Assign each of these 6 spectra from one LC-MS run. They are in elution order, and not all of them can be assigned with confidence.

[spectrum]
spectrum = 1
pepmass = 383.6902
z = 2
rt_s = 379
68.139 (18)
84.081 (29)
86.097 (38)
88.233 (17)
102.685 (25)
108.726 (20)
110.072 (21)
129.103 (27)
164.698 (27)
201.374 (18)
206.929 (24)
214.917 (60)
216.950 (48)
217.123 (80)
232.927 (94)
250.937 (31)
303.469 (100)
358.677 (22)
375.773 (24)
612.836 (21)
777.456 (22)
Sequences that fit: not identified
Neutral mass: 765.366 Da

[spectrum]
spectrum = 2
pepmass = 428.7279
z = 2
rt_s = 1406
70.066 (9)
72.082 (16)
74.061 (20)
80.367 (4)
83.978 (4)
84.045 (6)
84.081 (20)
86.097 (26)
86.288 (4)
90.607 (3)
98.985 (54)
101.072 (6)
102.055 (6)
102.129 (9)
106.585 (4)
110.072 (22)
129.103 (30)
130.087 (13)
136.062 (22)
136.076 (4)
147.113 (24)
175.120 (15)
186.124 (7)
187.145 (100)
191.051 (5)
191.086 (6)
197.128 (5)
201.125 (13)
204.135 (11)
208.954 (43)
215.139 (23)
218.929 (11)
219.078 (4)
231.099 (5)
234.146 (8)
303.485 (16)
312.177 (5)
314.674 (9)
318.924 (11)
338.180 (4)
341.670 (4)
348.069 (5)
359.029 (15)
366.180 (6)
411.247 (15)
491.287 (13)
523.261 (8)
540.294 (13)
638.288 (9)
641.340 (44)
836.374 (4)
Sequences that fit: unidentified
Neutral mass: 855.441 Da

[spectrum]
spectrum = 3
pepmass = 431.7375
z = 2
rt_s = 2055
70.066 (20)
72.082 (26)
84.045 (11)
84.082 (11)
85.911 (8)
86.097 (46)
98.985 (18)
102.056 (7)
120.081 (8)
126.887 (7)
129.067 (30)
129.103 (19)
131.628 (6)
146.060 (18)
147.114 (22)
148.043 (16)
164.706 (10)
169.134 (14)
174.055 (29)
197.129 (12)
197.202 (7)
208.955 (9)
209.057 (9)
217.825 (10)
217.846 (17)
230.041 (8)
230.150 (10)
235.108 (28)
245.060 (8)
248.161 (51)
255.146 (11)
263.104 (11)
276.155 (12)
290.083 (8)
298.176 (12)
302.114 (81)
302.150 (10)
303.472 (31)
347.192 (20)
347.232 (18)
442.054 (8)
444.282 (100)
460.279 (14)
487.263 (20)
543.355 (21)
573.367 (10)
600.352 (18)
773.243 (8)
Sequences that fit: not identified
Neutral mass: 861.460 Da

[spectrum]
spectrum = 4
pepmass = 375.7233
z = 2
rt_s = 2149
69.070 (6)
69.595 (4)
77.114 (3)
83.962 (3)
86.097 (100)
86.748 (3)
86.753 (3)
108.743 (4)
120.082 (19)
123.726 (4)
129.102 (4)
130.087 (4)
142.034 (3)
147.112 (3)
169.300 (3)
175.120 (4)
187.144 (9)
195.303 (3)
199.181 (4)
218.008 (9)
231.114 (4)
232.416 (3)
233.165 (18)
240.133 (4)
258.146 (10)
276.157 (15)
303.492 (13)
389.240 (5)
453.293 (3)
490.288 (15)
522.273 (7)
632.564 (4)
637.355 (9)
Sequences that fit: not identified
Neutral mass: 749.432 Da

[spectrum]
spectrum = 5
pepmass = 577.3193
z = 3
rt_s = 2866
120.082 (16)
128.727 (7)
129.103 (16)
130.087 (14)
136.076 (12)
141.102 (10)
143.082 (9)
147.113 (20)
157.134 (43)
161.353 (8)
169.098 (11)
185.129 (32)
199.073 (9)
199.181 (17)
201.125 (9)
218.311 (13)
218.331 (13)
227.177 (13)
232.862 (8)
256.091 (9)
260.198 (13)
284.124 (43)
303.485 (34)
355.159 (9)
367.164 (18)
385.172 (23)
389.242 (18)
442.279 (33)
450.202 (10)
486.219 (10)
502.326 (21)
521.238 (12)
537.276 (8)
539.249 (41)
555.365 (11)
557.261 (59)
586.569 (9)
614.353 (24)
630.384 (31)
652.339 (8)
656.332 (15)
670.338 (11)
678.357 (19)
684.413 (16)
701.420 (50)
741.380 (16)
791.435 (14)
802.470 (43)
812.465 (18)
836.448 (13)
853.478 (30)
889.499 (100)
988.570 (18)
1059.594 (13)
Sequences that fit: unknown
Neutral mass: 1728.936 Da

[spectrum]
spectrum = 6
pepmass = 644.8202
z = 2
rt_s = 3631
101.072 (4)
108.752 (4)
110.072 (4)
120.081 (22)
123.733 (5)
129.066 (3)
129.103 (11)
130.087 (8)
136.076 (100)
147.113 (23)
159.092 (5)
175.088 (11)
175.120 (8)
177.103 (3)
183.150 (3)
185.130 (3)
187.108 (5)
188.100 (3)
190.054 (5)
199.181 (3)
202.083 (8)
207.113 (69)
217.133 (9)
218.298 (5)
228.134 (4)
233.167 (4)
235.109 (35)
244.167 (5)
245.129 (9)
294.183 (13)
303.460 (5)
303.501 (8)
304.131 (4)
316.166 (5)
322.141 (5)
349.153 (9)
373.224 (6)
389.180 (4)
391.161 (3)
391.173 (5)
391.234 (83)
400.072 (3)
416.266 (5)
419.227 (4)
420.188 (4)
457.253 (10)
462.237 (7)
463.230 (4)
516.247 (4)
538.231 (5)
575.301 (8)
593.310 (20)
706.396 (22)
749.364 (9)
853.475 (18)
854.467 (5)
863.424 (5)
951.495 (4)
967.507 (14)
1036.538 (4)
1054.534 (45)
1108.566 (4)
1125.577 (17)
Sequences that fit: not identified
Neutral mass: 1287.626 Da

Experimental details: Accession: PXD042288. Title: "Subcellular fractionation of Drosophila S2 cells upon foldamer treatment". organism=Drosophila melanogaster. The sample: material: cultured cells; medium: Schneider's Drosophila medium; time: 48 h. The protease used was trypsin. Instrument: Q Exactive HF; fragmentation: HCD.